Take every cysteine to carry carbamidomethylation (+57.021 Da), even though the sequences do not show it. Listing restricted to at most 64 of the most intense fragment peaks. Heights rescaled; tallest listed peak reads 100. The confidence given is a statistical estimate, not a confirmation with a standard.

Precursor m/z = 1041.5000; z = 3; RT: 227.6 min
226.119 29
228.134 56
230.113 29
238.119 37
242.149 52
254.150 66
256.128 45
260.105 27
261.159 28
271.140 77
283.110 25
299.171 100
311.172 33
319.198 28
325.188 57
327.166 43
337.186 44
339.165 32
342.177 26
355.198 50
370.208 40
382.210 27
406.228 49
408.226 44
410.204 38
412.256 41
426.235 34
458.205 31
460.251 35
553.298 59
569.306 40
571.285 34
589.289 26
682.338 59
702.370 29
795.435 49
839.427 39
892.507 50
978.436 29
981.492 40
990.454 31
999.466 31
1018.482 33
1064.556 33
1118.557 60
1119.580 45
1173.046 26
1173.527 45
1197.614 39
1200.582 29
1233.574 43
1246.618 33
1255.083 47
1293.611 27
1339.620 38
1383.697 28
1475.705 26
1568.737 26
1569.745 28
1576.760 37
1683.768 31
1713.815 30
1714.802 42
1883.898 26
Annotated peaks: y3 +ATK = 319.198, y4 +S = 406.228, y5 +F = 553.298, y6 +E = 682.338, y7 +L = 795.435, y8 +W = 981.492, y9 +H = 1118.557, y10 +D = 1233.574, y12 +EI = 1475.705, y13 +T = 1576.760, y14 +H = 1713.815, y20^2 = 1173.527, y21^2 +Y = 1255.083, y16-H2O^2 = 978.436, b3-H2O = 254.150, b4-H2O = 355.198, b5-H2O = 426.235, b11-H2O = 1018.482, int. TAG = 230.113, int. AGL = 242.149
Plausible peptides:
* VATTAGLYGSN[+0.9840]LMEHTEIDHWLEFSATK (0.50)
* VATTAGLYGSNLMEHTEIDHWLEFSATK with an M+1 precursor (0.40)
Either deamidation, or the instrument picked a heavier isotope.

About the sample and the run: The specimen is from Homo sapiens. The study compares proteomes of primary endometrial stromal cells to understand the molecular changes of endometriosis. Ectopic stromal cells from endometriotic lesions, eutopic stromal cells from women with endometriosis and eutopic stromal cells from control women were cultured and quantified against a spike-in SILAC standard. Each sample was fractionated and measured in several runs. Recorded for this sample: material: eutopic endometrial stromal cells; clinical group: control (no endometriosis); method: SILAC spike-in standard, Q Exactive LC-MS/MS. Digest: trypsin. Dissociation method: HCD.